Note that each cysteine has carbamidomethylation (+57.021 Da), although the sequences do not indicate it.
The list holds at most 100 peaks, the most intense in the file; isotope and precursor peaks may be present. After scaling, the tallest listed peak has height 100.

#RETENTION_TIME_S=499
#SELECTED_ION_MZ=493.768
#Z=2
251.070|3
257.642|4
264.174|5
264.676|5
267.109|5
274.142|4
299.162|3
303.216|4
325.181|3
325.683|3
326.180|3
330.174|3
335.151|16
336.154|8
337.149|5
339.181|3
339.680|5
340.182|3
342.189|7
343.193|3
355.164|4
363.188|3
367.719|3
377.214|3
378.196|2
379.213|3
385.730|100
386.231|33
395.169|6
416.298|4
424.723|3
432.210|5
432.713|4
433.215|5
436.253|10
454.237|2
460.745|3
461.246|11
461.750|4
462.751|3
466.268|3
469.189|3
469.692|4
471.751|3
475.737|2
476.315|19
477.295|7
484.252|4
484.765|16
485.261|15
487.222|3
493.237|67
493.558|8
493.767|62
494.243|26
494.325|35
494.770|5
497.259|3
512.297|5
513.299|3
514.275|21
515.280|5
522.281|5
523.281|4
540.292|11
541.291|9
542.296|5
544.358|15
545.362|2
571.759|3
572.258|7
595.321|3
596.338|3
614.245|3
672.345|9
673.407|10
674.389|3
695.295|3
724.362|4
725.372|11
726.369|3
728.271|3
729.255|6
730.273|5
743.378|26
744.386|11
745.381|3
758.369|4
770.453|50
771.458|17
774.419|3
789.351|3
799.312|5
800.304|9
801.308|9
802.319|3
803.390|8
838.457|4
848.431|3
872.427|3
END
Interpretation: DTPEQLKR 99%
Molecular formula: C41H71N13O15; Calculated mass: 985.5193 Da; Share of listed intensity explained: 37%; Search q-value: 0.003
Ions assigned: 303.216 y2; 416.298 y3; 544.358 y4; 673.407 y5; 770.453 y6; 385.730 y6(2+); 436.253 y7(2+); 377.214 y6-NH3(2+); 484.765 p-H2O(2+); 493.767 p(2+); 337.149 internal-PEQ-H2O; 355.164 internal-PEQ; 596.338 internal-PEQLK; 386.231 y6(2+) M+1; 545.362 y4 M+1; 771.458 y6 M+1

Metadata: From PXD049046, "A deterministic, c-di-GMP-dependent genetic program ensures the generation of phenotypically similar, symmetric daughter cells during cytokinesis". Derived from Myxococcus xanthus. The study asks how the diguanylate cyclase DmxA is recruited to the cell division site in Myxococcus xanthus and how its cytokinesis-timed c-di-GMP burst yields phenotypically similar daughter cells. Proximity labelling with miniTurbo-tagged baits (DmxA, FtsK) versus an sfGFP-miniTurbo control was used in cephalexin-treated cells to find divisome partners. Sample details: material: cells; treatment: biotin 100 µM and cephalexin 35 µg/ml; time: 4 h; medium: 1% CTT liquid medium; extract: streptavidin enrichment of biotinylated proteins, on-bead tryptic digest. The proteins were cleaved with trypsin. MS2 spectra: HCD, acquired on Orbitrap Exploris 480.